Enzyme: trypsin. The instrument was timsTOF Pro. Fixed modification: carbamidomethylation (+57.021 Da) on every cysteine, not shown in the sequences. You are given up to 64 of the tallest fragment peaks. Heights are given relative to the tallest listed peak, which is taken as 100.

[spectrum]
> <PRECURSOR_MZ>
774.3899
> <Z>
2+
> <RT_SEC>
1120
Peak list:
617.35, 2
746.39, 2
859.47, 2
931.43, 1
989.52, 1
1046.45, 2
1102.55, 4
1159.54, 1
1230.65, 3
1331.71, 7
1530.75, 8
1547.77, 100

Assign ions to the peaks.
y5 at 617.35, y6 +E at 746.39, y7 +L at 859.47, y9 +NE at 1102.55, y10 +K at 1230.65, y11 +T at 1331.71, b8 at 931.43, b9 +D at 1046.45, b10 +L at 1159.54, precursor at 1547.77

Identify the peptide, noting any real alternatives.
SETKNELEDLLEK [99%]

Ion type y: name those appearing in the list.
y5, y6, y7, y9, y10 and y11.